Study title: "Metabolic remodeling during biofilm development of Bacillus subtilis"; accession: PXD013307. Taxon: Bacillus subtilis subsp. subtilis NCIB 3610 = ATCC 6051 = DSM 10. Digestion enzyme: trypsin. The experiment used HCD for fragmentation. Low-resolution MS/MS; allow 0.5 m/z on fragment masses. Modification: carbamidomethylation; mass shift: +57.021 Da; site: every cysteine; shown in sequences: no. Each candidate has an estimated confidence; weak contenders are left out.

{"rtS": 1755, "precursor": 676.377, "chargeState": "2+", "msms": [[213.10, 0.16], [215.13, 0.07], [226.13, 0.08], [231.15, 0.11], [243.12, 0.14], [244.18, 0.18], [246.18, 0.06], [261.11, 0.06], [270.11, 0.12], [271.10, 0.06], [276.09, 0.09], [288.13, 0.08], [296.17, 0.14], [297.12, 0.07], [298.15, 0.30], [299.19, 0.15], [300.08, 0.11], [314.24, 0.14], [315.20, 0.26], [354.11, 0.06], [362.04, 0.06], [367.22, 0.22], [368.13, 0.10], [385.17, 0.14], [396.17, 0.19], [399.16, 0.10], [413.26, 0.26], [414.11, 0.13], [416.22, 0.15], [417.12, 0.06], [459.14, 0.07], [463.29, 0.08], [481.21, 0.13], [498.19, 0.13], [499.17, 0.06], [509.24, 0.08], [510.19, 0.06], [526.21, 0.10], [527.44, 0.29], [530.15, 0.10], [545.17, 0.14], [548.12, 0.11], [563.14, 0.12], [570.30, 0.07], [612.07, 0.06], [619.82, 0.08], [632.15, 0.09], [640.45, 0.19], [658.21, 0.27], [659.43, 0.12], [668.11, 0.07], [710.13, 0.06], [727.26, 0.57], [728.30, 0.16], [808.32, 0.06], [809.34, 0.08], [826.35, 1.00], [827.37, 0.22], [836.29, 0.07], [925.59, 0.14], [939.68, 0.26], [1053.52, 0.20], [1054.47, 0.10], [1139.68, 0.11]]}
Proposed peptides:
1. LGQNIVSLNHTR (prob. 0.99)
Elemental formula: C57H98N20O18; Explained intensity: 45%; Bonds covered: 6 of 11; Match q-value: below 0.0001; Source protein: Regulatory protein RapG (rapG, O32294); Protein's organism: Bacillus subtilis; Observed mass: 1350.739 Da; Residues whose order the peaks leave open: G2-Q3, N4-I5, L8-H10, T11-R12
Explained peaks: 276.09 -> y_2; 640.45 -> y_5; 727.26 -> y_6; 826.35 -> y_7; 1053.52 -> y_9; 619.82 -> y_11^2; 526.21 -> b_5; 809.34 -> y_7-NH3; 385.17 -> a_4; 498.19 -> a_5; 396.17 -> b_4-NH3 or y_3-NH3; 413.26 -> b_4 or y_3; 509.24 -> b_5-NH3 or y_4-H2O; 527.44 -> y_4 or y_9^2; 939.68 -> y_8 or b_9; 728.30 -> y_6 iso1; 827.37 -> y_7 iso1; 1054.47 -> y_9 iso1